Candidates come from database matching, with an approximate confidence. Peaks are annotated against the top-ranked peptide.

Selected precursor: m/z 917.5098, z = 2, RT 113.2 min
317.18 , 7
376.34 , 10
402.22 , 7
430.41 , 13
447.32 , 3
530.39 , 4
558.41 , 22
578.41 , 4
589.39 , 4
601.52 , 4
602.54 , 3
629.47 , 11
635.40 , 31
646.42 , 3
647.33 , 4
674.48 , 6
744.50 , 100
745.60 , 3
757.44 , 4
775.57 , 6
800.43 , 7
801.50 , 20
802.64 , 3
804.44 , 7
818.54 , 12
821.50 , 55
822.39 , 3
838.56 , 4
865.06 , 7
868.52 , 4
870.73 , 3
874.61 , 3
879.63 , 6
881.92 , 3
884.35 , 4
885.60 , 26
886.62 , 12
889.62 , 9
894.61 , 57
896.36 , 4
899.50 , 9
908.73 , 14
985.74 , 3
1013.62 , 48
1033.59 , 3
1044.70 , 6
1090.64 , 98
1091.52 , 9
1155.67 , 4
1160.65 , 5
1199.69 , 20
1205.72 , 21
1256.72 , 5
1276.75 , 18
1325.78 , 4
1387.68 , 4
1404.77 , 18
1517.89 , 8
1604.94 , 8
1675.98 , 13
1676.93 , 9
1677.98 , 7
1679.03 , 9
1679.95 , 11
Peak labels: b5 744.50, y8 1090.64, y5 821.50, b8 1013.62, y4 635.40, b3 558.41, y9 1205.72, b6 801.50, b9 1199.69, y10 1276.75, y11 1404.77, precursor-H2O 2+ 908.73, b2 430.41, b4 629.47, y1 376.34, y8 isotope 1091.52, y12 1517.89, b1 317.18, a2 402.22, y5-NH3 804.44, b10 1256.72, a3 530.39, a4 601.52, y11-NH3 1387.68, y3 578.41, b11-H2O 1325.78, a8 985.74, y7 1033.59, b6 isotope 802.64, b5 isotope 745.60, y5 isotope 822.39
Shortlist:
* [TMT6plex]-SIQADGLVWGSS[Formyl]K[TMT6plex] - 60%
* [TMT6plex]-SIQADGLVWGS[Formyl]SK[TMT6plex] - 25%
The site of the modification is ambiguous.
Species: Homo sapiens
Measured neutral mass: 1833.005 Da

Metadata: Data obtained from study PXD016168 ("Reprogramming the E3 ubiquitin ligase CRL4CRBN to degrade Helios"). The sample was taken from Homo sapiens. Experimental condition: run type: fraction series; strain: Jurkat; material: cells; health: T-cell acute lymphoblastic leukemia cell line; time: 4 hours; tmt channels: vehicle (DMSO) x3, ALV1 1 µM, ALV2 1 µM; fraction: 23. The proteins had been digested by trypsin. MS/MS on Orbitrap Fusion Lumos, fragmentation by CID. Expect fragment mass errors of up to 0.5 m/z.